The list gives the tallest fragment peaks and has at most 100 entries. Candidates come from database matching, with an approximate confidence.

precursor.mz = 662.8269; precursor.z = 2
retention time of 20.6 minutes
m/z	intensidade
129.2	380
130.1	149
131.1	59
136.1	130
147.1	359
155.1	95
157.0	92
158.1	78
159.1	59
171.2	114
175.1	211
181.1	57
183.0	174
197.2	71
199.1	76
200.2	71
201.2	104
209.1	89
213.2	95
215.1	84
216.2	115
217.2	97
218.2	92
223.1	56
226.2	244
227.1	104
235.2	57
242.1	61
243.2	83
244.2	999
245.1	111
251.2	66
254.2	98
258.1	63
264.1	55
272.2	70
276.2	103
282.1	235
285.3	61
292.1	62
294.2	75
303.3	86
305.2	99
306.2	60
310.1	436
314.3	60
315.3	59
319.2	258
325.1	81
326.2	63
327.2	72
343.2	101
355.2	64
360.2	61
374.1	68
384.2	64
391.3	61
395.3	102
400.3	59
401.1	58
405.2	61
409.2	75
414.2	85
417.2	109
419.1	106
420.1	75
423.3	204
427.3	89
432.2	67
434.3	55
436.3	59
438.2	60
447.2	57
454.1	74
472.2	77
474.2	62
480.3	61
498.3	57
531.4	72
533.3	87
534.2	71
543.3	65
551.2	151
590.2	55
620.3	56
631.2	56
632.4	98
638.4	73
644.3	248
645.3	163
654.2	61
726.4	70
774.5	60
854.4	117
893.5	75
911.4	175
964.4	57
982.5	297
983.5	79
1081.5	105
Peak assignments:
ion	m/z
y1	147.1
y2	244.2
y3	343.2
y4	414.2
y8	774.5
b3	310.1
b4	423.3
b5	551.2
b6	638.4
b8	854.4
b9	911.4
b10	982.5
b11	1081.5
y1-H2O	129.2
y2-H2O	226.2
b2-H2O	155.1
b3-H2O	292.1
b4-H2O	405.2
b5-H2O	533.3
b6-H2O	620.3
b9-H2O	893.5
b10-H2O	964.4
a3	282.1
a4	395.3
b10 M+1	983.5
Proposed sequence: N(deam)GHLQSESGAVPK (very high)
Formula: C55H89N17O21
Backbone bonds with an ion: 9 of 12
Protein match: Spastin (SPAST, Q9UBP0)
Position in protein: 222-234
Species: Homo sapiens

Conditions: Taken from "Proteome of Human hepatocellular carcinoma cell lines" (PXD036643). The sample was prepared from Homo sapiens. Sample details: run type: fraction series; strain: HCCLM3; material: cultured cells; health: hepatocellular carcinoma; medium: DMEM with 10% fetal bovine serum; extract: whole-cell lysate tryptic peptides, high-pH reversed-phase fractionated; fraction: 1. The sample was digested using trypsin. Setup: Q Exactive HF, HCD. MS2 resolution: low (0.5 m/z tolerance).